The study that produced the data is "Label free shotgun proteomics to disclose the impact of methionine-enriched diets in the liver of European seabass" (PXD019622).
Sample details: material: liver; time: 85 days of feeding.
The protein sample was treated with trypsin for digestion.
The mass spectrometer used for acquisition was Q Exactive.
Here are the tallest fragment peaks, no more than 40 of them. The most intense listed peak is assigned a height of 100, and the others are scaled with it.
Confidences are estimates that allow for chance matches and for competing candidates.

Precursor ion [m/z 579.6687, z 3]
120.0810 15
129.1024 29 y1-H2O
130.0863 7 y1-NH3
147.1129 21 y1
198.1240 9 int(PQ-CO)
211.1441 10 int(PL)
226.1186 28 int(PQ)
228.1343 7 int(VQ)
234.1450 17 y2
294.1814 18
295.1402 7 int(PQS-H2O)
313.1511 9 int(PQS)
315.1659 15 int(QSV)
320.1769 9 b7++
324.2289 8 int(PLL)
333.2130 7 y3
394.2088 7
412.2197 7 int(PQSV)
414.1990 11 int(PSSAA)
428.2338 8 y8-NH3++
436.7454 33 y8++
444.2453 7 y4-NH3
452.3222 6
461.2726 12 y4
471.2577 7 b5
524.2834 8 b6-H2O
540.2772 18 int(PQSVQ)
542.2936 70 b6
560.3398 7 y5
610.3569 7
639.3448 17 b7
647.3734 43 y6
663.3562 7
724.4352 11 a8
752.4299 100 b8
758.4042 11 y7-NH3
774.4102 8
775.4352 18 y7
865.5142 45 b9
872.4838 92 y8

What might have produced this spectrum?
KPSSAAPLLPQSVQVSK (very strong, 99%)

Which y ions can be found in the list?
y1, y2, y3, y4, y5, y6, y7 and y8.

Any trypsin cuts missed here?
Zero.

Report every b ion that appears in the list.
b5, b6, b7, b8 and b9.

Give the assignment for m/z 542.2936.
The ion b6 gives the peak at m/z 542.2936; it corresponds to the first 6 residues (KPSSAA), charge 1+.